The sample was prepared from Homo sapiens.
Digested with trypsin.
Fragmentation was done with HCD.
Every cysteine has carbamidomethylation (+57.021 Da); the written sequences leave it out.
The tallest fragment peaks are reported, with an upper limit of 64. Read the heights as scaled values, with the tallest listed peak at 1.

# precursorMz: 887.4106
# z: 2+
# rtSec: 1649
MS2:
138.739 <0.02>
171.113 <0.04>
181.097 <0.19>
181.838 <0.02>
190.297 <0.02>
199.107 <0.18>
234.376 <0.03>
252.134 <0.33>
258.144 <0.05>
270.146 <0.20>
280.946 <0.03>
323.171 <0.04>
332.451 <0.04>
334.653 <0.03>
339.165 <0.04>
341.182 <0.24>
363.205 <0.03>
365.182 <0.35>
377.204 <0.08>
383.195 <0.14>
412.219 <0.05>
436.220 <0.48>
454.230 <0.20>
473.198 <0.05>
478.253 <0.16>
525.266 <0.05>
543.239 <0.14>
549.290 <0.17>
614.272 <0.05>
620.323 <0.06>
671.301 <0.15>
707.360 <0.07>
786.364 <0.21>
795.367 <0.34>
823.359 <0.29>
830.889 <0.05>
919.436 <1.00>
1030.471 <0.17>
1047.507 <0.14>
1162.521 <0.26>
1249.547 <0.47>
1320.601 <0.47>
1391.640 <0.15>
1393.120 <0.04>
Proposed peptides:
1. [+42.0106]-AAPTAASDQPDSAATTEK: secure
Molecular formula: C72H116N20O32
Calculated mass: 1772.8065 Da
Precursor mass error: +0.1 ppm
Bond coverage: 13 of 17
Taxon: Homo sapiens
Residues whose order the peaks leave open: P3-T4, P10-D11, T16-K18
Ions assigned:
* 377.204 = y3
* 478.253 = y4
* 549.290 = y5
* 620.323 = y6
* 707.360 = y7
* 919.436 = y9
* 1047.507 = y10
* 1162.521 = y11
* 1249.547 = y12
* 1320.601 = y13
* 1391.640 = y14
* 795.367 = y16++
* 830.889 = y17++
* 383.195 = b4
* 454.230 = b5
* 525.266 = b6
* 258.144 = y2-H2O
* 1030.471 = y10-NH3
* 786.364 = y16-H2O++
* 365.182 = b4-H2O
* 436.220 = b5-H2O
* 171.113 = int. PT-CO
* 181.097 = int. PT-H2O
* 199.107 = int. PT
* 252.134 = int. APT-H2O
* 270.146 = int. APT
* 341.182 = int. APTA
* 543.239 = int. PTAASD